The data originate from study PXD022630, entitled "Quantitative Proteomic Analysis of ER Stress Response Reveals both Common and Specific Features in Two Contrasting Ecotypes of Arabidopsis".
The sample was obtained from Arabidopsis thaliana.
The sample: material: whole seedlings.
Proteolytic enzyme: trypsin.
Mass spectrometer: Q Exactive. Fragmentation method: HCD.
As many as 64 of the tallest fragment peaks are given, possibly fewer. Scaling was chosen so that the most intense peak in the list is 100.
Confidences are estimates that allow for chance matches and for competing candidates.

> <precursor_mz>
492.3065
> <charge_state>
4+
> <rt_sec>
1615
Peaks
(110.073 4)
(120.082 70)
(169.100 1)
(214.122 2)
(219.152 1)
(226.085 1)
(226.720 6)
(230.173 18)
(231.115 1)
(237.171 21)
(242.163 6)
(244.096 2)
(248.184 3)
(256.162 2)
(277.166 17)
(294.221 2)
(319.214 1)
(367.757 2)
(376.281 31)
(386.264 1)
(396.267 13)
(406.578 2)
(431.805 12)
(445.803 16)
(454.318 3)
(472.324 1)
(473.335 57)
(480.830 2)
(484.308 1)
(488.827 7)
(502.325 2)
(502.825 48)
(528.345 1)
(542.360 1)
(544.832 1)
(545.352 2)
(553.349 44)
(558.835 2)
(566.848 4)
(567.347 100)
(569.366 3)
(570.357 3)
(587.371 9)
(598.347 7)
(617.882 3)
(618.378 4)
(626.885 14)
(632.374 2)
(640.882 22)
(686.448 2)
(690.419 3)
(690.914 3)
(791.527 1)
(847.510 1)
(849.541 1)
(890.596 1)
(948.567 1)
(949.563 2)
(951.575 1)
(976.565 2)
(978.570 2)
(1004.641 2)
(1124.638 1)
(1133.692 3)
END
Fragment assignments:
| m/z | ion |
|---|---|
| 120.08 | imm F |
| 214.12 | int VN |
| 226.09 | int NE-H2O |
| 230.17 | tag ion |
| 237.17 | y2++ |
| 244.10 | int NE |
| 294.22 | b1++ |
| 367.76 | b2++ |
| 376.28 | y1 |
| 396.27 | b3++ |
| 445.80 | b4++ |
| 473.34 | y2 |
| 502.83 | b5++ |
| 558.84 | b6-NH3++ |
| 567.35 | b6++ |
| 569.37 | y3-H2O |
| 570.36 | y3-NH3 |
| 632.37 | b7-NH3++ |
| 640.88 | b7++ |
| 686.45 | y4 |
| 690.42 | b8++ |
| 690.91 | b8++ 13C |
| 791.53 | b3 |
| 890.60 | b4 |
| 1004.64 | b5 |
| 1133.69 | b6 |
Likeliest peptide: [+229.1629]-K[+229.1629]FGVNEFVNPK[+229.1629] (0.99)
Chemical formula: C84[13C]12H151N18[15N]3O22 | Theoretical neutral mass: 1965.1656 Da | Cleavages seen: 10 of 10 | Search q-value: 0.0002